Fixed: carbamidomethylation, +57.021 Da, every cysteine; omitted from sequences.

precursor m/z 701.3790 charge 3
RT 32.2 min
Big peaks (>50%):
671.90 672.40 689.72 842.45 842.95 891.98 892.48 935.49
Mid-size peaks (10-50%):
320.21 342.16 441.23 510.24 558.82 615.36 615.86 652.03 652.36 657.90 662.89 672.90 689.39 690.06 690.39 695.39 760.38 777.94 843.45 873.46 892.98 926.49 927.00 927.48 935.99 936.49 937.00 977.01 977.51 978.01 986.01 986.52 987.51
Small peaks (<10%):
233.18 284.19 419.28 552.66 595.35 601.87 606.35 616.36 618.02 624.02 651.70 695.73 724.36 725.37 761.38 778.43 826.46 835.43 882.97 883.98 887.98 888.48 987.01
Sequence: KLSLDNTKDTLLPDEVSTL
Estimated probability: 0.99
Mods: none | Formula: C91H156N22O34 | Error: -0.1 ppm | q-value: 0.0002 | Protein match: Reticulon-4 (RTN4, Q9NQC3) | Precursor neutral mass: 2101.115 Da
Labelled peaks:
233.18 → y2
320.21 → y3
419.28 → y4
558.82 → b10(2+)
606.35 → b11-H2O(2+)
615.36 → b11(2+)
671.90 → b12(2+)
695.39 → prec-H2O(3+)
760.38 → y7
761.38 → y7 13C
777.94 → b14(2+)
842.45 → b15(2+)
873.46 → y8
891.98 → b16(2+)
935.49 → b17(2+)
986.01 → b18(2+)
986.52 → y9

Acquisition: Organism(s): Homo sapiens. Sample conditions: material: neural retina; clinical group: healthy (no visual impairment). For digestion, chymotrypsin was used. The instrument in this experiment was timsTOF Pro 2. The fragment scans are low resolution (about ±0.5 m/z).